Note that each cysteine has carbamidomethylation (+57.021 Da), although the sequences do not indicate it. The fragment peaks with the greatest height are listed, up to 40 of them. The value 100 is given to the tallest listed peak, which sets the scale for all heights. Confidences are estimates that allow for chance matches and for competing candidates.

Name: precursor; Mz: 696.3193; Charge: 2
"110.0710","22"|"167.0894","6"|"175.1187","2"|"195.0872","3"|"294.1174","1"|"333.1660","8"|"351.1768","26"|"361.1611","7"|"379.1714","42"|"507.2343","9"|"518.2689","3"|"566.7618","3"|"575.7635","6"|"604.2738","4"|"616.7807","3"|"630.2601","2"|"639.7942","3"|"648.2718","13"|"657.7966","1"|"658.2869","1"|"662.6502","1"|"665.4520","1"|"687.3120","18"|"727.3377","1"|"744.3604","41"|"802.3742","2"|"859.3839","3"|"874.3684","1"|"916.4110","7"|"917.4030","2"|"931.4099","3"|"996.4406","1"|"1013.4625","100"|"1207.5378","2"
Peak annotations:
* 175.1187 = y1
* 518.2689 = y4
* 744.3604 = y6
* 859.3839 = y7
* 916.4110 = y8
* 1013.4625 = y9
* 507.2343 = y9(2+)
* 575.7635 = y10(2+)
* 1207.5378 = y11
* 604.2738 = y11(2+)
* 639.7942 = y12(2+)
* 379.1714 = b4
* 648.2718 = b7
* 874.3684 = b9
* 727.3377 = y6-NH3
* 996.4406 = y9-NH3
* 566.7618 = y10-H2O(2+)
* 361.1611 = b4-H2O
* 630.2601 = b7-H2O
* 351.1768 = a4
* 687.3120 = prec-H2O(2+)
* 195.0872 = internal GH
* 110.0710 = imm H
Assignment: [Acetyl]-AAGHPGDPESQQR [confident, 99%]
Mods: acetylation on the N-terminus; Elemental formula: C56H86N20O22; Theoretical neutral mass: 1390.6226 Da; Backbone bonds with an ion: 9 of 12; From protein: Talin-1 (TLN1, Q9Y490); Protein positions: 1172-1184; Taxon: Homo sapiens; Observed mass: 1390.624 Da

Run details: Sample: Homo sapiens. enzyme=trypsin. For these spectra the fragmentation method was HCD.